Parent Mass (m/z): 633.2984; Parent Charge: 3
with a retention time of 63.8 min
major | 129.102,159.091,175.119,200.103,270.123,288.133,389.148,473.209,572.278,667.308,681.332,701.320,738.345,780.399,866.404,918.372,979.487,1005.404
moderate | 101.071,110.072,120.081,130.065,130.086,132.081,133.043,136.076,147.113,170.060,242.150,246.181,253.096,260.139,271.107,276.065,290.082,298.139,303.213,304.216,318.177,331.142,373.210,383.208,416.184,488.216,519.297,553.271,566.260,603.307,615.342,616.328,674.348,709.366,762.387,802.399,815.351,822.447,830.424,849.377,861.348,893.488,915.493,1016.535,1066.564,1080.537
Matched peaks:
- 175.119: y(1)
- 416.184: y(4)
- 473.209: y(5)
- 572.278: y(6)
- 701.320: y(7)
- 861.348: y(8)
- 918.372: y(9)
- 1005.404: y(10)
- 553.271: b(6)
- 681.332: b(7)
- 780.399: b(8)
- 893.488: b(9)
- 762.387: b(8)-H2O
- 389.148: C[Carbamidomethyl]EV internal
- 101.071: imm Q
- 110.072: imm H
- 133.043: imm C(cam)
Proposed peptide: GGSHTIQVISGC[Carbamidomethyl]EVGSD[Dehydrated]GR (confidence 60%); GGSHTIQVISGC[Carbamidomethyl]EVGS[Dehydrated]DGR (confidence 25%)
Measured neutral mass: 1896.873 Da

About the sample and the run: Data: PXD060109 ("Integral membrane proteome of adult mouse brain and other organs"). Material from Mus musculus was analysed. Sample conditions: genotype: wild type; material: intestine; extract: integral membrane fraction (carbonate-extracted); time: adult. The peptides result from digestion with trypsin.